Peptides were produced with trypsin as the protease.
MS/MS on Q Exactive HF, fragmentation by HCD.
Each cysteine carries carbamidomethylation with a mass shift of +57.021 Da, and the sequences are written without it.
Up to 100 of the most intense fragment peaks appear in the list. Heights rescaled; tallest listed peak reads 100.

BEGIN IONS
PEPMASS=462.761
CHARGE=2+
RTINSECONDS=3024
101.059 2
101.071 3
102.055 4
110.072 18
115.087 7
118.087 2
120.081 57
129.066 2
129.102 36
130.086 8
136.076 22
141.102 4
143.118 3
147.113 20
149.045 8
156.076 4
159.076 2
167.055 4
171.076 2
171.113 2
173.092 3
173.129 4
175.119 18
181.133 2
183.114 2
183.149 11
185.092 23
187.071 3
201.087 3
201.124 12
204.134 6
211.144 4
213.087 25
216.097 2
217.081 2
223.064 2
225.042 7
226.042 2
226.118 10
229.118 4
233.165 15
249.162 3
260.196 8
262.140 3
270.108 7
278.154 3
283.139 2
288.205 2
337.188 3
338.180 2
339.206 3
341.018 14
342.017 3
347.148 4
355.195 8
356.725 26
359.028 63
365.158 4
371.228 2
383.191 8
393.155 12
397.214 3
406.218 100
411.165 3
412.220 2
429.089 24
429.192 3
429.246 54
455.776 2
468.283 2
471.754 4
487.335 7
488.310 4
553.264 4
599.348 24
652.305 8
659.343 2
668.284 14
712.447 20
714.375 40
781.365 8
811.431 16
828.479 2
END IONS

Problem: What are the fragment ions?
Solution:
y1: 147.11
y2: 204.13
y4: 429.25
y6: 599.35
y7: 714.38
y8: 811.43
y8²⁺: 406.22
b2: 211.14
b4: 383.19
y1-H2O: 129.10
y1-NH3: 130.09
y4-NH3: 412.22
y8-H2O²⁺: 397.21
a2: 183.15
a4: 355.20
internal PDG: 270.11
internal PQG: 283.14
imm. Q: 101.07

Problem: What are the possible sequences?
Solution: LPDGLPQGK, secure, 99%

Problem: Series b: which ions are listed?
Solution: b2 and b4.

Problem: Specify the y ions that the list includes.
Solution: y1, y2, y4, y6, y7 and y8.

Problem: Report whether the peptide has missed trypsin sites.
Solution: Zero missed sites.